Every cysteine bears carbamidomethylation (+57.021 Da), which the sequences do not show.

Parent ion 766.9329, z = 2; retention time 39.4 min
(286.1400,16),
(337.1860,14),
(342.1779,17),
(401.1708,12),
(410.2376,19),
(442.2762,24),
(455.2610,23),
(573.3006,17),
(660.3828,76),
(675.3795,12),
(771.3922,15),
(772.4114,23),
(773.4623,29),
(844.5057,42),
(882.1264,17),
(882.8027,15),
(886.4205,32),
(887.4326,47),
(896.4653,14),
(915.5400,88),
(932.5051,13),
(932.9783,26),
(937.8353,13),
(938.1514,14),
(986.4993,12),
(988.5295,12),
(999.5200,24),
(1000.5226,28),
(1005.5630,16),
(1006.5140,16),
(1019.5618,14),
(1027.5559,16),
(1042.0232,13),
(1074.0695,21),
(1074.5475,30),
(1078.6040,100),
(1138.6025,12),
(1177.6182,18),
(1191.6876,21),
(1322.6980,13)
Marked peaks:
y5: 660.3828
y6: 773.4623
y7: 844.5057
y8: 915.5400
y9: 1078.6040
y10: 1191.6876
b4: 342.1779
b5: 455.2610
internal ALPQ: 410.2376
Call: GGLNLYAALPQFLR
Reliability: 0.90
Alternatives: n/a
Mods: none
Calculated mass: 1531.8511 Da
Intensity explained: 42%
Precursor neutral mass: 1531.851 Da

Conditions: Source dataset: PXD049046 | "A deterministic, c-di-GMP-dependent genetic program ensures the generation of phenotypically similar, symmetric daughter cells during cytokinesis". The sample was sourced from Myxococcus xanthus. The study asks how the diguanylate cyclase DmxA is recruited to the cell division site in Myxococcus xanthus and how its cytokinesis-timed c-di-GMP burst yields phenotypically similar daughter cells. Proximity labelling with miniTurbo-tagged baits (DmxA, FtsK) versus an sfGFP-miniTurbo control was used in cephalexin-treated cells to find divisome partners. Sample details: material: cells; treatment: biotin 100 µM and cephalexin 35 µg/ml; time: 4 h; medium: 1% CTT liquid medium; extract: streptavidin enrichment of biotinylated proteins, on-bead tryptic digest. The peptides result from digestion with trypsin. Acquired on Orbitrap Exploris 480 with HCD.